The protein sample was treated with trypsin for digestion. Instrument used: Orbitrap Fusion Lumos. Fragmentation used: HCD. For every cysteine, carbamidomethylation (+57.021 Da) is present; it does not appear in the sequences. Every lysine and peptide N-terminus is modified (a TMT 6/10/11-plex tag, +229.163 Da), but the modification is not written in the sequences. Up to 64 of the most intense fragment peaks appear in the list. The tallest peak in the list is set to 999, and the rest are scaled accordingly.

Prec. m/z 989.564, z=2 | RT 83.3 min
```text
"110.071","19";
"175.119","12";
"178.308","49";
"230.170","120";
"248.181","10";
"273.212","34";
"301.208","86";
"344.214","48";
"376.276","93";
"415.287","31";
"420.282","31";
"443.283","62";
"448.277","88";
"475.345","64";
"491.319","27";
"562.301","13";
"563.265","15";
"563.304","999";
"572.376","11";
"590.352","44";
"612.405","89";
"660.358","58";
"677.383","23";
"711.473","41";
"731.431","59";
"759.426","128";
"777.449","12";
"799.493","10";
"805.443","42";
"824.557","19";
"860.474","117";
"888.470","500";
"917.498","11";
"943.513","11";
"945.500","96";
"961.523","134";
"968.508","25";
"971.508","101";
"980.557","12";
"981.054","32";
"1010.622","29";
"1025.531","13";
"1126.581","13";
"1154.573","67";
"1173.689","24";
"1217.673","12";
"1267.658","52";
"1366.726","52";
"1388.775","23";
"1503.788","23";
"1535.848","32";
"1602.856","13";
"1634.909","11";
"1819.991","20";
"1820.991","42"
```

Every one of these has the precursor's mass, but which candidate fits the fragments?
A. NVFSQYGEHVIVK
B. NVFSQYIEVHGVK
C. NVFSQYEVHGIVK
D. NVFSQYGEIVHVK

D: NVFSQYGEIVHVK. b and y ions matched in the spectrum: 18 for A, 15 for B, 15 for C and 22 for D.

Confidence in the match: 99%
Fragment annotation: y1 +K (376.276), y2 +V (475.345), y3 +H (612.405), y4 +V (711.473), y5 +I (824.557), y7 +GE (1010.622), y8 +Y (1173.689), y10 +SQ (1388.775), y11 +F (1535.848), y12 +V (1634.909), b1 +N (344.214), b2 +V (443.283), b3 +F (590.352), b4 +S (677.383), b5 +Q (805.443), b6 +Y (968.508), b7 +G (1025.531), b8 +E (1154.573), b9 +I (1267.658), b10 +V (1366.726), b11 +H (1503.788), b12 +V (1602.856), y11-H2O^2+ (759.426), b4-NH3 (660.358), a2 (415.287), a5 (777.449), a8 (1126.581), p-H2O^2+ (980.557), p-NH3^2+ (981.054), imm H (110.071), cleaved tag (230.170)